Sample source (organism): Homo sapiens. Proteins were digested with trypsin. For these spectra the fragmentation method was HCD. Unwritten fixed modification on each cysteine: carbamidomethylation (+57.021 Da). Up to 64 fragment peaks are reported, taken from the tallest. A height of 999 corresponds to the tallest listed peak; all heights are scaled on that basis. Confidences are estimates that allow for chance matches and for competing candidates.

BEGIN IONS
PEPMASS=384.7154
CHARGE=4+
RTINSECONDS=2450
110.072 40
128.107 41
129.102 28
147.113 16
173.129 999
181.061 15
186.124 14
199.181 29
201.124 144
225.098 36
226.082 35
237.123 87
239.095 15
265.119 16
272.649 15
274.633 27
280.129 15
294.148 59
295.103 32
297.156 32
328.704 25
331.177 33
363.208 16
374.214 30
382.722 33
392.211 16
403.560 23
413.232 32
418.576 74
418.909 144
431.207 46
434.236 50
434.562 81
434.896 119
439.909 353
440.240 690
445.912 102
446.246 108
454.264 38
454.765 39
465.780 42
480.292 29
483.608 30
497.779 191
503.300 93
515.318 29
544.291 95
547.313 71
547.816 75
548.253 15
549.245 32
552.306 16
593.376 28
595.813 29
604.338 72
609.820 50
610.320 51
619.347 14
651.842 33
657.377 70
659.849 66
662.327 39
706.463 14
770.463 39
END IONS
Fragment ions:
173.13: a2
440.24: b8^2+
497.78: y8^2+
201.12: b2
446.25: y11^3+ isotope
445.91: y11^3+
544.29: y4
547.82: y9^2+ isotope
604.34: y10^2+
547.31: y9^2+
657.38: y5
659.85: y11-NH3^2+
294.15: y2
431.21: y3
465.78: y8-CH4SO^2+
110.07: imm(H)
454.77: y7^2+ isotope
770.46: y6
454.26: y7^2+
225.10: internal SH
483.61: y12^3+
515.32: y9-CH4SO^2+
480.29: y4-CH4SO
593.38: y5-CH4SO
129.10: y1-H2O
147.11: y1
272.65: y4^2+
706.46: y6-CH4SO
Top candidate: SIQNVSHLILHM(ox)K (firm)
Modified residues: oxidation on M12 | Share of listed intensity explained: 65% | Species: Homo sapiens | Neutral mass: 1534.832 Da | Residues the ladder does not order: none